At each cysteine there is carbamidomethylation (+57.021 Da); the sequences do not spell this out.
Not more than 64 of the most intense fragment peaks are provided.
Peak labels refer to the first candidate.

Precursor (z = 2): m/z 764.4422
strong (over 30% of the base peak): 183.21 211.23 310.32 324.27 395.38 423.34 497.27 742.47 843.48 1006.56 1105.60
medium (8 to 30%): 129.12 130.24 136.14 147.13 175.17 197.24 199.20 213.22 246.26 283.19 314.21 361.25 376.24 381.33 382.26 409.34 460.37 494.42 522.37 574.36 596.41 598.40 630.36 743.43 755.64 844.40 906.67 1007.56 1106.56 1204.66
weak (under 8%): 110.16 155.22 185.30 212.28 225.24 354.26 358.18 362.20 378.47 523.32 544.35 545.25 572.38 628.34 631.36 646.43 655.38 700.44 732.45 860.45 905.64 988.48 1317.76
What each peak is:
- y1 +K, 147.13
- y2 +V, 246.26
- y3 +D, 361.25
- y4 +V, 460.37
- y5 +N, 574.36
- y7 +PA, 742.47
- y8 +T, 843.48
- y9 +Y, 1006.56
- y10 +V, 1105.60
- y11 +V, 1204.66
- y12 +I, 1317.76
- b2 +LP, 211.23
- b3 +I, 324.27
- b4 +V, 423.34
- b5 +V, 522.37
- y1-H2O, 129.12
- y6-NH3, 628.34
- y9-H2O, 988.48
- y10-H2O++, 544.35
- a2, 183.21
- a4, 395.38
- a5, 494.42
- p-H2O++, 755.64
- imm Y, 136.14
- b5 13C, 523.32
- y7 13C, 743.43
- y8 13C, 844.40
- y9 13C, 1007.56
- y10 13C, 1106.56
Best hit: LPIVVYTPANVDVK (0.99)
Mods: none; Chemical formula: C72H118N16O20; Monoisotopic mass: 1526.8708 Da; Explained intensity: 65%; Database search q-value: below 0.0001; Order not shown by the fragments: L1-P2, P8-A9

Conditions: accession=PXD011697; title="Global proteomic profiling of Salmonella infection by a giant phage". The sample was taken from Salmonella phage SPN3US. Recorded for this sample: material: cells; medium: M9CA medium with glucose. For digestion, trypsin was used. Instrument of acquisition: Orbitrap Fusion Lumos. The fragment scans are low resolution (about ±0.5 m/z).